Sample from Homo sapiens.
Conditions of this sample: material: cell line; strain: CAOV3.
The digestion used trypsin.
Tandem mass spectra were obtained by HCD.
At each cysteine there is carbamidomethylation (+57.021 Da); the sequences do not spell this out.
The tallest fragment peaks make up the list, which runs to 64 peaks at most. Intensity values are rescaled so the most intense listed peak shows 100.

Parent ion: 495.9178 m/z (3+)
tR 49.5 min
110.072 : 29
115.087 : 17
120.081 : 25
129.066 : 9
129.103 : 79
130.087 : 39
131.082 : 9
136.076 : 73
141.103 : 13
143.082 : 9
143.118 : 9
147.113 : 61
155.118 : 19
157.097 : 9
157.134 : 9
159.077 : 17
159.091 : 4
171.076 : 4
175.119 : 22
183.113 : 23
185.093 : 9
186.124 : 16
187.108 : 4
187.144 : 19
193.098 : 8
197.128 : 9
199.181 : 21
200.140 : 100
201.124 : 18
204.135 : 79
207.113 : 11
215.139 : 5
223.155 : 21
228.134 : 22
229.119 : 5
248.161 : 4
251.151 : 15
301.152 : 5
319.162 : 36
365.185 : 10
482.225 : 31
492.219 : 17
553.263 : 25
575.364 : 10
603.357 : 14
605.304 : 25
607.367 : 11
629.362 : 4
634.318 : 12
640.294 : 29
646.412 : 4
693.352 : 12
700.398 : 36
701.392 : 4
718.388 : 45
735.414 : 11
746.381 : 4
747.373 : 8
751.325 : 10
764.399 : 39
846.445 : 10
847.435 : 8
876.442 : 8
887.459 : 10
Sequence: LLRGYDQSAYDGK (confident)
Modifications: none | Precursor error: +3.8 ppm | Intensity explained: 47% | Precursor neutral mass: 1484.732 Da | Residues whose order the peaks leave open: L1-Y5
Annotated peaks: 129.103 -> y(1)-18, 130.087 -> y(1)-17, 136.076 -> immonium Y, 147.113 -> y(1), 186.124 -> y(2)-18, 187.108 -> y(2)-17, 199.181 -> a(2), 204.135 -> y(2), 301.152 -> y(3)-18, 319.162 -> y(3), 482.225 -> y(4), 492.219 -> RGYD internal, 553.263 -> y(5), 575.364 -> a(5), 603.357 -> b(5), 640.294 -> y(6), 718.388 -> b(6), 751.325 -> y(7)-17, 846.445 -> b(7)